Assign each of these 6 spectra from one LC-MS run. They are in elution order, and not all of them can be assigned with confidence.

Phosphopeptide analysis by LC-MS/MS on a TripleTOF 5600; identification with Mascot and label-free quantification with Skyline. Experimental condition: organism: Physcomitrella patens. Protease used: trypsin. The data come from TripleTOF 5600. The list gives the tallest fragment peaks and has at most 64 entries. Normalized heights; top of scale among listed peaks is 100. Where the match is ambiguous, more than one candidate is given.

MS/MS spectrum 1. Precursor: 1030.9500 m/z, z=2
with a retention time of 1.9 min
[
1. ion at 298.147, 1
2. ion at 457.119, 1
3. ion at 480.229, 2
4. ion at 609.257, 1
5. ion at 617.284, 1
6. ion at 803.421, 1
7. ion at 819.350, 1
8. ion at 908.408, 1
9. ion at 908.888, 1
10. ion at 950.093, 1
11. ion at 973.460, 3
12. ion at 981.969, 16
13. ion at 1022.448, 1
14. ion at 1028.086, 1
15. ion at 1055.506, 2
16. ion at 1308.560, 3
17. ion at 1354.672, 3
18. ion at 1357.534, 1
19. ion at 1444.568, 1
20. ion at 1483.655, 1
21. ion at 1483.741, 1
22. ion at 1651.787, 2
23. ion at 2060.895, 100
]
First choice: GANS(+79.97)PAEGELDHVSGENAVK (prob. 0.90)
Mods: phosphorylation on S4 | Calculated monoisotopic mass: 2059.8848 Da | Precursor mass error: +0.3 ppm | Share of listed intensity explained: 74%
Peaks accounted for:
[
1. ion at 298.147, 1 none
2. ion at 457.119, 1 none
3. ion at 480.229, 2 none
4. ion at 609.257, 1 b(7)-H3PO4+
5. ion at 617.284, 1 none
6. ion at 803.421, 1 y(8)+
7. ion at 819.350, 1 none
8. ion at 908.408, 1 b(10)-H3PO4+
9. ion at 908.888, 1 none
10. ion at 950.093, 1 none
11. ion at 973.460, 3 none
12. ion at 981.969, 16 none
13. ion at 1022.448, 1 none
14. ion at 1028.086, 1 none
15. ion at 1055.506, 2 y(10)+
16. ion at 1308.560, 3 none
17. ion at 1354.672, 3 none
18. ion at 1357.534, 1 b(13)+
19. ion at 1444.568, 1 b(14)+
20. ion at 1483.655, 1 none
21. ion at 1483.741, 1 none
22. ion at 1651.787, 2 y(16)+
23. ion at 2060.895, 100 p+
]

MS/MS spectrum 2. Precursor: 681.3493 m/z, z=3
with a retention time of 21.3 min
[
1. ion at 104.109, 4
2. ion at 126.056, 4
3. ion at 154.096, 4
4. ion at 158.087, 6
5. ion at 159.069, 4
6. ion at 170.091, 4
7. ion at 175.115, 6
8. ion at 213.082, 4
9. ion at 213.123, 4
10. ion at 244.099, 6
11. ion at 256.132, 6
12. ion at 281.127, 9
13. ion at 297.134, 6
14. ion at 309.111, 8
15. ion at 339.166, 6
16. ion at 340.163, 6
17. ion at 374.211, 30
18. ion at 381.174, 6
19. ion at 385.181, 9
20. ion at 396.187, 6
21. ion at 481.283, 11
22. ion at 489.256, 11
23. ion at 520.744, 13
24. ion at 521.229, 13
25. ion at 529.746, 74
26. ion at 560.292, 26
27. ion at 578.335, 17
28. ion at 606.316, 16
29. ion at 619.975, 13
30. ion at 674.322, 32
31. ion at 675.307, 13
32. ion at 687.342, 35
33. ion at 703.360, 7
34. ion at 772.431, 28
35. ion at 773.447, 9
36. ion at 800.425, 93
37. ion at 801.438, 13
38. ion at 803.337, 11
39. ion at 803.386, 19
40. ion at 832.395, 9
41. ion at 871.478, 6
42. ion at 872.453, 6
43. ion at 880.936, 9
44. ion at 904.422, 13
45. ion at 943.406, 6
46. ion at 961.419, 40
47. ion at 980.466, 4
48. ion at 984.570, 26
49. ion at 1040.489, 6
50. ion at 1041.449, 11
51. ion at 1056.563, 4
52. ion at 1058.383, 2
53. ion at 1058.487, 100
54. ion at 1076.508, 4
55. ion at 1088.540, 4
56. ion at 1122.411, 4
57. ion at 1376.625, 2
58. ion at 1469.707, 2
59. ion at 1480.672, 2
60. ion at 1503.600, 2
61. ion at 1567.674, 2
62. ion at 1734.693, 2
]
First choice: LAPPPPPSGGLPGTENADQAR (prob. 0.90)
Mods: none | Calculated monoisotopic mass: 2041.0229 Da | Precursor mass error: +1.6 ppm | Share of listed intensity explained: 48%
Peaks accounted for:
[
1. ion at 104.109, 4 none
2. ion at 126.056, 4 none
3. ion at 154.096, 4 none
4. ion at 158.087, 6 none
5. ion at 159.069, 4 none
6. ion at 170.091, 4 none
7. ion at 175.115, 6 none
8. ion at 213.082, 4 none
9. ion at 213.123, 4 none
10. ion at 244.099, 6 none
11. ion at 256.132, 6 none
12. ion at 281.127, 9 none
13. ion at 297.134, 6 none
14. ion at 309.111, 8 none
15. ion at 339.166, 6 internal-PPSG
16. ion at 340.163, 6 none
17. ion at 374.211, 30 y(3)+
18. ion at 381.174, 6 none
19. ion at 385.181, 9 none
20. ion at 396.187, 6 internal-PPSGG
21. ion at 481.283, 11 none
22. ion at 489.256, 11 none
23. ion at 520.744, 13 y(10)-H2O++
24. ion at 521.229, 13 y(10)-NH3++
25. ion at 529.746, 74 y(10)++
26. ion at 560.292, 26 none
27. ion at 578.335, 17 none
28. ion at 606.316, 16 none
29. ion at 619.975, 13 y(19)+++
30. ion at 674.322, 32 y(6)+
31. ion at 675.307, 13 none
32. ion at 687.342, 35 none
33. ion at 703.360, 7 none
34. ion at 772.431, 28 none
35. ion at 773.447, 9 none
36. ion at 800.425, 93 none
37. ion at 801.438, 13 none
38. ion at 803.337, 11 none
39. ion at 803.386, 19 none
40. ion at 832.395, 9 y(17)++
41. ion at 871.478, 6 b(10)+
42. ion at 872.453, 6 none
43. ion at 880.936, 9 y(18)++
44. ion at 904.422, 13 y(8)+
45. ion at 943.406, 6 y(9)-H2O+
46. ion at 961.419, 40 y(9)+
47. ion at 980.466, 4 none
48. ion at 984.570, 26 b(11)+
49. ion at 1040.489, 6 y(10)-H2O+
50. ion at 1041.449, 11 y(10)-NH3+
51. ion at 1056.563, 4 none
52. ion at 1058.383, 2 none
53. ion at 1058.487, 100 y(10)+
54. ion at 1076.508, 4 none
55. ion at 1088.540, 4 none
56. ion at 1122.411, 4 none
57. ion at 1376.625, 2 none
58. ion at 1469.707, 2 y(15)+
59. ion at 1480.672, 2 none
60. ion at 1503.600, 2 none
61. ion at 1567.674, 2 none
62. ion at 1734.693, 2 none
]

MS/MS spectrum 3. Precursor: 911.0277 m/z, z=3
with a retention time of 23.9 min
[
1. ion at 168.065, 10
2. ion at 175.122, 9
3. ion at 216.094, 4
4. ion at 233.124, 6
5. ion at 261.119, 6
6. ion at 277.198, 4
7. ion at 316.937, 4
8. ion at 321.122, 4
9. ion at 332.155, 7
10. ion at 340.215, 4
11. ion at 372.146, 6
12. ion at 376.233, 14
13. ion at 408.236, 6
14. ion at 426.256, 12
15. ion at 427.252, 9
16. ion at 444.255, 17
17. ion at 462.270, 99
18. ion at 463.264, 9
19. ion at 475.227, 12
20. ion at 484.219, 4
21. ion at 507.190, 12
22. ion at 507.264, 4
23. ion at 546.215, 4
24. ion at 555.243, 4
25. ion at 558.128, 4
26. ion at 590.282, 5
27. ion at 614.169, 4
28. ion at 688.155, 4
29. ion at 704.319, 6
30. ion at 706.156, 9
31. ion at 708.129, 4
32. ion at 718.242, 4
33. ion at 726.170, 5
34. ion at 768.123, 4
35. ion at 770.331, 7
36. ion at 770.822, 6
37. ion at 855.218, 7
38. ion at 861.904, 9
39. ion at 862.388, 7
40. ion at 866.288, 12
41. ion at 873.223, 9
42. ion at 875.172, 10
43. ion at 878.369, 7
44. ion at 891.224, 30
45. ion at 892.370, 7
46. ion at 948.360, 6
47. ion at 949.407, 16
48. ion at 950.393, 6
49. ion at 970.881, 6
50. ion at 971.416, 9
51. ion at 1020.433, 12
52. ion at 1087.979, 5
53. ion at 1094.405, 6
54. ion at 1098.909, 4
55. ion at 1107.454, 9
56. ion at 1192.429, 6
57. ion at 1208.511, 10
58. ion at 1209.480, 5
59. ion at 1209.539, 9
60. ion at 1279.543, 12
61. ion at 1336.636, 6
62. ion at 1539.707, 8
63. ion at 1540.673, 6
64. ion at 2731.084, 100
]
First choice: TNS(+79.97)SSSFGSEGAPYATSAGGMNDYHR (prob. 0.30); or TNSS(+79.97)SSFGSEGAPYATSAGGMNDYHR (prob. 0.25); or TNSSS(+79.97)SFGSEGAPYATSAGGMNDYHR (prob. 0.20); or T(+79.97)NSSSSFGSEGAPYATSAGGMNDYHR (prob. 0.10)
Peaks accounted for for the leading candidate:
[
1. ion at 168.065, 10 none
2. ion at 175.122, 9 y(1)+
3. ion at 216.094, 4 b(2)+
4. ion at 233.124, 6 none
5. ion at 261.119, 6 none
6. ion at 277.198, 4 none
7. ion at 316.937, 4 none
8. ion at 321.122, 4 none
9. ion at 332.155, 7 none
10. ion at 340.215, 4 none
11. ion at 372.146, 6 b(4)-H3PO4+
12. ion at 376.233, 14 none
13. ion at 408.236, 6 none
14. ion at 426.256, 12 none
15. ion at 427.252, 9 none
16. ion at 444.255, 17 none
17. ion at 462.270, 99 none
18. ion at 463.264, 9 none
19. ion at 475.227, 12 none
20. ion at 484.219, 4 none
21. ion at 507.190, 12 none
22. ion at 507.264, 4 none
23. ion at 546.215, 4 b(6)-H3PO4+
24. ion at 555.243, 4 none
25. ion at 558.128, 4 none
26. ion at 590.282, 5 none
27. ion at 614.169, 4 none
28. ion at 688.155, 4 none
29. ion at 704.319, 6 y(5)+
30. ion at 706.156, 9 none
31. ion at 708.129, 4 none
32. ion at 718.242, 4 none
33. ion at 726.170, 5 none
34. ion at 768.123, 4 none
35. ion at 770.331, 7 y(14)++
36. ion at 770.822, 6 none
37. ion at 855.218, 7 none
38. ion at 861.904, 9 none
39. ion at 862.388, 7 none
40. ion at 866.288, 12 none
41. ion at 873.223, 9 none
42. ion at 875.172, 10 none
43. ion at 878.369, 7 p-H3PO4+++
44. ion at 891.224, 30 none
45. ion at 892.370, 7 y(7)+
46. ion at 948.360, 6 none
47. ion at 949.407, 16 y(8)+
48. ion at 950.393, 6 none
49. ion at 970.881, 6 none
50. ion at 971.416, 9 none
51. ion at 1020.433, 12 y(9)+
52. ion at 1087.979, 5 y(21)++
53. ion at 1094.405, 6 none
54. ion at 1098.909, 4 none
55. ion at 1107.454, 9 y(10)+
56. ion at 1192.429, 6 b(12)+
57. ion at 1208.511, 10 y(11)+
58. ion at 1209.480, 5 none
59. ion at 1209.539, 9 none
60. ion at 1279.543, 12 y(12)+
61. ion at 1336.636, 6 none
62. ion at 1539.707, 8 none
63. ion at 1540.673, 6 none
64. ion at 2731.084, 100 p+
]

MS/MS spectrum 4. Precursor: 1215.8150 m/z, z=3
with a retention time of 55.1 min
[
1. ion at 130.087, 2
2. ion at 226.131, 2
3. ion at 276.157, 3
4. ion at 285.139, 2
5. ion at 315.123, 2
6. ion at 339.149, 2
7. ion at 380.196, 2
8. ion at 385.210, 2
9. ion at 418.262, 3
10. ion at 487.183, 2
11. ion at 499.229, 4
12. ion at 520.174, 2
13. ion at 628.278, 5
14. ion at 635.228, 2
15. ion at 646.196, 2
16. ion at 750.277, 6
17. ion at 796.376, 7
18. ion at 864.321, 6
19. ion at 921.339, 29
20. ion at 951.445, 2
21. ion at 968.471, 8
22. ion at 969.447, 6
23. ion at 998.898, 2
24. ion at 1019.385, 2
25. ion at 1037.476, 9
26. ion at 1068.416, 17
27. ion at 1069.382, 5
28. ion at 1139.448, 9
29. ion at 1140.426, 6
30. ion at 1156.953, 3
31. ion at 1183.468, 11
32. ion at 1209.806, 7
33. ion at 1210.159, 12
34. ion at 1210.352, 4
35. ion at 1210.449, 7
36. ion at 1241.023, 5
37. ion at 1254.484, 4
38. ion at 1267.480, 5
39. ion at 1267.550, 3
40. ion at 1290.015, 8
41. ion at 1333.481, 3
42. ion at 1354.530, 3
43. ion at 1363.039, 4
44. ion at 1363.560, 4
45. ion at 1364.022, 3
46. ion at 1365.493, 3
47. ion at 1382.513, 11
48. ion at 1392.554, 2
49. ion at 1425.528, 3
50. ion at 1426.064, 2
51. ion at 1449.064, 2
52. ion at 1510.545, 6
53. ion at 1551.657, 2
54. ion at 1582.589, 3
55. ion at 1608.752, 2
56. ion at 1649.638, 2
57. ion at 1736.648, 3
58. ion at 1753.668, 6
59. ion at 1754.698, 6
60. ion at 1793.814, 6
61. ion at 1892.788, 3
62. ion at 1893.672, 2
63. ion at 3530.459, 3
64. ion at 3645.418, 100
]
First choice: FHVDEPATAS(+79.97)PTSNDGWGDAQDQAFGNDDEDEK (prob. 0.75); or FHVDEPAT(+79.97)ASPTSNDGWGDAQDQAFGNDDEDEK (prob. 0.10)
Peaks accounted for for the leading candidate:
[
1. ion at 130.087, 2 y(1)-NH3+
2. ion at 226.131, 2 none
3. ion at 276.157, 3 y(2)+
4. ion at 285.139, 2 b(2)+
5. ion at 315.123, 2 none
6. ion at 339.149, 2 none
7. ion at 380.196, 2 none
8. ion at 385.210, 2 none
9. ion at 418.262, 3 none
10. ion at 487.183, 2 none
11. ion at 499.229, 4 b(4)+
12. ion at 520.174, 2 none
13. ion at 628.278, 5 b(5)+
14. ion at 635.228, 2 none
15. ion at 646.196, 2 none
16. ion at 750.277, 6 y(6)+
17. ion at 796.376, 7 b(7)+
18. ion at 864.321, 6 y(7)+
19. ion at 921.339, 29 y(8)+
20. ion at 951.445, 2 none
21. ion at 968.471, 8 none
22. ion at 969.447, 6 none
23. ion at 998.898, 2 y(18)++
24. ion at 1019.385, 2 none
25. ion at 1037.476, 9 b(10)-H3PO4+
26. ion at 1068.416, 17 y(9)+
27. ion at 1069.382, 5 none
28. ion at 1139.448, 9 y(10)+
29. ion at 1140.426, 6 none
30. ion at 1156.953, 3 y(21)++
31. ion at 1183.468, 11 none
32. ion at 1209.806, 7 p-H2O+++
33. ion at 1210.159, 12 p-NH3+++
34. ion at 1210.352, 4 none
35. ion at 1210.449, 7 none
36. ion at 1241.023, 5 none
37. ion at 1254.484, 4 none
38. ion at 1267.480, 5 none
39. ion at 1267.550, 3 none
40. ion at 1290.015, 8 none
41. ion at 1333.481, 3 none
42. ion at 1354.530, 3 b(25)-NH3++
43. ion at 1363.039, 4 b(25)++
44. ion at 1363.560, 4 none
45. ion at 1364.022, 3 none
46. ion at 1365.493, 3 y(12)-NH3+
47. ion at 1382.513, 11 y(12)+
48. ion at 1392.554, 2 none
49. ion at 1425.528, 3 y(26)++
50. ion at 1426.064, 2 none
51. ion at 1449.064, 2 none
52. ion at 1510.545, 6 none
53. ion at 1551.657, 2 b(15)-H3PO4+
54. ion at 1582.589, 3 none
55. ion at 1608.752, 2 none
56. ion at 1649.638, 2 b(15)+
57. ion at 1736.648, 3 y(16)-NH3+
58. ion at 1753.668, 6 y(16)+
59. ion at 1754.698, 6 none
60. ion at 1793.814, 6 none
61. ion at 1892.788, 3 none
62. ion at 1893.672, 2 none
63. ion at 3530.459, 3 none
64. ion at 3645.418, 100 p+
]

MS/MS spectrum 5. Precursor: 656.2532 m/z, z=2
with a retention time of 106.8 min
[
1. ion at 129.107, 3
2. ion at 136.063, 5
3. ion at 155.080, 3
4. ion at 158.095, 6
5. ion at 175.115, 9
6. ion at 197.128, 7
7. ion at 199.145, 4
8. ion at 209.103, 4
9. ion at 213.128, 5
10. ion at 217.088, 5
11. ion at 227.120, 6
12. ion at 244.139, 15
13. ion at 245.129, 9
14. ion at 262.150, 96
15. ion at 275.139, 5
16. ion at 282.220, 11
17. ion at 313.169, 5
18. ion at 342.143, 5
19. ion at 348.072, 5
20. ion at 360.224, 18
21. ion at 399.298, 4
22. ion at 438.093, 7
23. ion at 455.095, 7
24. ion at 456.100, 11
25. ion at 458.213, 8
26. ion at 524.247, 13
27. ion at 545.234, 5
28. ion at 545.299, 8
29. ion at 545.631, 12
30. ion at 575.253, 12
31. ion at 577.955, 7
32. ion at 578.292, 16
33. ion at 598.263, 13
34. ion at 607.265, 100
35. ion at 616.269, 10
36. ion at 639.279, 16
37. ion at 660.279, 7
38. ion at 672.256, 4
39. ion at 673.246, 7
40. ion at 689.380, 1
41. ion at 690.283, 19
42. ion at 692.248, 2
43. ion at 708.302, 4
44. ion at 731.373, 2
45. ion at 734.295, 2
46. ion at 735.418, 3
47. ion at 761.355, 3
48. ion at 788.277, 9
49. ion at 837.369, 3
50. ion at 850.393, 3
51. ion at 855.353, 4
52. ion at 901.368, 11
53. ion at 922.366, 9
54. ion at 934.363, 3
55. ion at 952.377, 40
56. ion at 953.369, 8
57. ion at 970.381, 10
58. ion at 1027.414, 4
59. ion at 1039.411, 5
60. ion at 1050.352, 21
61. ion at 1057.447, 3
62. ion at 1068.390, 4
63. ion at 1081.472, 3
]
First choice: RSS(+79.97)FDDFDSR (prob. 0.75); or RS(+79.97)SFDDFDSR (prob. 0.20)
Peaks accounted for for the leading candidate:
[
1. ion at 129.107, 3 none
2. ion at 136.063, 5 none
3. ion at 155.080, 3 none
4. ion at 158.095, 6 y(1)-NH3+
5. ion at 175.115, 9 none
6. ion at 197.128, 7 none
7. ion at 199.145, 4 none
8. ion at 209.103, 4 none
9. ion at 213.128, 5 none
10. ion at 217.088, 5 none
11. ion at 227.120, 6 none
12. ion at 244.139, 15 b(2)+
13. ion at 245.129, 9 y(2)-NH3+
14. ion at 262.150, 96 y(2)+
15. ion at 275.139, 5 none
16. ion at 282.220, 11 none
17. ion at 313.169, 5 none
18. ion at 342.143, 5 none
19. ion at 348.072, 5 none
20. ion at 360.224, 18 none
21. ion at 399.298, 4 none
22. ion at 438.093, 7 none
23. ion at 455.095, 7 none
24. ion at 456.100, 11 none
25. ion at 458.213, 8 none
26. ion at 524.247, 13 y(4)+
27. ion at 545.234, 5 none
28. ion at 545.299, 8 none
29. ion at 545.631, 12 none
30. ion at 575.253, 12 b(5)-H3PO4+
31. ion at 577.955, 7 none
32. ion at 578.292, 16 none
33. ion at 598.263, 13 none
34. ion at 607.265, 100 p-H3PO4++
35. ion at 616.269, 10 none
36. ion at 639.279, 16 y(5)+
37. ion at 660.279, 7 none
38. ion at 672.256, 4 none
39. ion at 673.246, 7 b(5)+
40. ion at 689.380, 1 none
41. ion at 690.283, 19 b(6)-H3PO4+
42. ion at 692.248, 2 none
43. ion at 708.302, 4 none
44. ion at 731.373, 2 none
45. ion at 734.295, 2 none
46. ion at 735.418, 3 none
47. ion at 761.355, 3 none
48. ion at 788.277, 9 b(6)+
49. ion at 837.369, 3 b(7)-H3PO4+
50. ion at 850.393, 3 none
51. ion at 855.353, 4 none
52. ion at 901.368, 11 y(7)+
53. ion at 922.366, 9 none
54. ion at 934.363, 3 none
55. ion at 952.377, 40 b(8)-H3PO4+
56. ion at 953.369, 8 none
57. ion at 970.381, 10 y(8)-H3PO4+
58. ion at 1027.414, 4 none
59. ion at 1039.411, 5 b(9)-H3PO4+
60. ion at 1050.352, 21 b(8)+
61. ion at 1057.447, 3 none
62. ion at 1068.390, 4 none
63. ion at 1081.472, 3 none
]

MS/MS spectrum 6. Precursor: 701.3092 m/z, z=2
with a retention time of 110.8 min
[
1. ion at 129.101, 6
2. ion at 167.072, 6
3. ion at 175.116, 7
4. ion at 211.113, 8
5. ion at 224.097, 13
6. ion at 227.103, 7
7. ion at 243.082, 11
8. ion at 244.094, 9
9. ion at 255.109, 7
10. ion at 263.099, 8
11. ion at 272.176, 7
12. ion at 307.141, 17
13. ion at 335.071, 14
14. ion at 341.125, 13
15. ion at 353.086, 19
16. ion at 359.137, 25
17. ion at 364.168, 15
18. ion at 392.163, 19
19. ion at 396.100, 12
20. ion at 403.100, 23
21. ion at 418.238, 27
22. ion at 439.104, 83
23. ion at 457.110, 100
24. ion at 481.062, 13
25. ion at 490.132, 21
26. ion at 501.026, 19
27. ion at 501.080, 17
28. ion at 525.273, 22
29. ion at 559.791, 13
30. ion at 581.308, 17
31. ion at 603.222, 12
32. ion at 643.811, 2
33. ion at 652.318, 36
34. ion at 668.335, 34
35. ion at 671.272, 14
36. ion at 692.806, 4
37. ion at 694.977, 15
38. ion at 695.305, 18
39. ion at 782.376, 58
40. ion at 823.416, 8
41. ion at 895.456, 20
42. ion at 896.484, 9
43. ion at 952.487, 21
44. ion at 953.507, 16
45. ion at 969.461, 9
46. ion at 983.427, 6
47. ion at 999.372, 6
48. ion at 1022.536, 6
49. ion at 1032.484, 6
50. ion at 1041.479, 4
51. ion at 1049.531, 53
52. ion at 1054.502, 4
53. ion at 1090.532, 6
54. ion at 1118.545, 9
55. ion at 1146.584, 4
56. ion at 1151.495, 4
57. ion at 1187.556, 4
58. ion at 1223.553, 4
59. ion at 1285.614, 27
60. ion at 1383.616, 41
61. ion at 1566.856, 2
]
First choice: QGS(+79.97)PGLNSYTAAR (prob. 0.99)
Mods: phosphorylation on S3 | Calculated monoisotopic mass: 1400.6086 Da | Precursor mass error: -3.4 ppm | Share of listed intensity explained: 38%
Peaks accounted for:
[
1. ion at 129.101, 6 none
2. ion at 167.072, 6 none
3. ion at 175.116, 7 y(1)+
4. ion at 211.113, 8 none
5. ion at 224.097, 13 none
6. ion at 227.103, 7 none
7. ion at 243.082, 11 none
8. ion at 244.094, 9 none
9. ion at 255.109, 7 b(3)-H3PO4+
10. ion at 263.099, 8 none
11. ion at 272.176, 7 none
12. ion at 307.141, 17 none
13. ion at 335.071, 14 b(3)-H2O+
14. ion at 341.125, 13 none
15. ion at 353.086, 19 b(3)+
16. ion at 359.137, 25 none
17. ion at 364.168, 15 none
18. ion at 392.163, 19 none
19. ion at 396.100, 12 none
20. ion at 403.100, 23 none
21. ion at 418.238, 27 y(4)+
22. ion at 439.104, 83 none
23. ion at 457.110, 100 none
24. ion at 481.062, 13 none
25. ion at 490.132, 21 b(5)-NH3+
26. ion at 501.026, 19 none
27. ion at 501.080, 17 none
28. ion at 525.273, 22 y(10)++
29. ion at 559.791, 13 y(11)-H3PO4++
30. ion at 581.308, 17 y(5)+
31. ion at 603.222, 12 b(6)-NH3+
32. ion at 643.811, 2 none
33. ion at 652.318, 36 p-H3PO4++
34. ion at 668.335, 34 y(6)+
35. ion at 671.272, 14 none
36. ion at 692.806, 4 p-NH3++
37. ion at 694.977, 15 none
38. ion at 695.305, 18 none
39. ion at 782.376, 58 y(7)+
40. ion at 823.416, 8 none
41. ion at 895.456, 20 y(8)+
42. ion at 896.484, 9 none
43. ion at 952.487, 21 y(9)+
44. ion at 953.507, 16 none
45. ion at 969.461, 9 none
46. ion at 983.427, 6 none
47. ion at 999.372, 6 none
48. ion at 1022.536, 6 none
49. ion at 1032.484, 6 none
50. ion at 1041.479, 4 none
51. ion at 1049.531, 53 y(10)+
52. ion at 1054.502, 4 none
53. ion at 1090.532, 6 none
54. ion at 1118.545, 9 y(11)-H3PO4+
55. ion at 1146.584, 4 none
56. ion at 1151.495, 4 none
57. ion at 1187.556, 4 none
58. ion at 1223.553, 4 none
59. ion at 1285.614, 27 none
60. ion at 1383.616, 41 none
61. ion at 1566.856, 2 none
]